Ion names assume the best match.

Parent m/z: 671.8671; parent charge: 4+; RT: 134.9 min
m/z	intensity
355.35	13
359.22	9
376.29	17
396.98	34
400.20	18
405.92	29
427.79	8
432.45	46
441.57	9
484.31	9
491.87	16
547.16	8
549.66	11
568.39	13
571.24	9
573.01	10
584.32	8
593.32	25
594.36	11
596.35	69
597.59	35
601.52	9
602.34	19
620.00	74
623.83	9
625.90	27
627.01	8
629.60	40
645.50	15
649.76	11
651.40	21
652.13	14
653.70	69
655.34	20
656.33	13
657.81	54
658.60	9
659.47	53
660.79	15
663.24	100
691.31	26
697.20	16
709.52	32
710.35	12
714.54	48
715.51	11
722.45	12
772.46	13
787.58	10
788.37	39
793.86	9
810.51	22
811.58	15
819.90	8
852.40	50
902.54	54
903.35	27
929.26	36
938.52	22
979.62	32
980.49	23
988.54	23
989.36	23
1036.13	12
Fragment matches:
b2: 400.20
a4 or y14+++: 568.39
y10-H2O++: 584.32
b4: 596.35
y11++: 657.81
y17+++: 659.47
y18+++: 697.20
b5: 709.52
b5 13C: 710.35
y12++: 714.54
y13++: 788.37
b13++: 793.86
b6: 810.51
b6 13C: 811.58
y14++: 852.40
y15++: 902.54
y17++: 988.54
Matches: {"[TMT6plex]-GIPVITATQM[Oxidation]LESMINNPRPTR": "99%"}
Formula: C112[13C]4H199N32[15N]O35S2
Theoretical neutral mass: 2683.4352 Da
Mass error: +1.5 ppm
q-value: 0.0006
Order taken from the database: G1-I2, P3-V4, E12-S13, M14-R22

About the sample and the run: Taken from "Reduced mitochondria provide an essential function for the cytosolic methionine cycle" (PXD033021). The sample was taken from Paratrimastix pyriformis. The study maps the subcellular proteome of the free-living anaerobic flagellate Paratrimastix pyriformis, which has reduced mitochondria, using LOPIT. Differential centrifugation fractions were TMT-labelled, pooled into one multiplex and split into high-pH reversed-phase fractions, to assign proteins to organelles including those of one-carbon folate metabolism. Experimental condition: material: cells; tmt channels: differential centrifugation subcellular fractions (LOPIT). The peptides result from digestion with trypsin. The instrument in this experiment was Orbitrap Fusion; ions were fragmented by CID. Fragments were measured at unit resolution, so match them within 0.5 m/z.